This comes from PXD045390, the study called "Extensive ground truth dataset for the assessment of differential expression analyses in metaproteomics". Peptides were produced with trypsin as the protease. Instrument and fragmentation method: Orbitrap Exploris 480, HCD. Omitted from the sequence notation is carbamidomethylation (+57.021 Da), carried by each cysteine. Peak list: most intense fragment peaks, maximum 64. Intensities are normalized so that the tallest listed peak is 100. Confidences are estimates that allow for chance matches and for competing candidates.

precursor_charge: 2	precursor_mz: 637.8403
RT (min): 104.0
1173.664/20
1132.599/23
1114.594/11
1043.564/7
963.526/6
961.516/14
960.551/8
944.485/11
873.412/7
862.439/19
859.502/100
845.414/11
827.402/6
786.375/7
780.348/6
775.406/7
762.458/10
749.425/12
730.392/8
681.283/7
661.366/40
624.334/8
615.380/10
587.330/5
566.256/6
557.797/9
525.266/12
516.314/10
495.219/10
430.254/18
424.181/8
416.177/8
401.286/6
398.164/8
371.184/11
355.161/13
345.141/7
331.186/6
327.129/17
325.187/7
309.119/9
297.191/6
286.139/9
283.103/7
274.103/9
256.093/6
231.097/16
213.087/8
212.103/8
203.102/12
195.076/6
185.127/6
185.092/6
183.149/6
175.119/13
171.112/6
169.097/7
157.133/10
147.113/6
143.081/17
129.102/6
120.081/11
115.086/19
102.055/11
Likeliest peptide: AADGTPFVDIIR (0.99)
Elemental formula: C57H91N15O18
Calculated monoisotopic mass: 1273.6667 Da
Precursor error: -0.5 ppm
Intensity explained: 41%
Cleavages seen: 7 of 11
Measured neutral mass: 1273.666 Da
Labelled peaks: 175.12 (y1 +R); 401.29 (y3 +II); 516.31 (y4 +D); 615.38 (y5 +V); 859.50 (y7 +PF); 430.25 (y7 2+); 960.55 (y8 +T); 1132.60 (y10 +DG); 143.08 (b2 +AA); 416.18 (b5 +DGT); 1114.59 (y10-H2O); 557.80 (y10-H2O 2+); 398.16 (b5-H2O); 495.22 (b6-H2O); 115.09 (a2); 256.09 (int(DGT-H2O)); 274.10 (int(DGT)); 345.14 (int(ADGT)); 120.08 (imm F)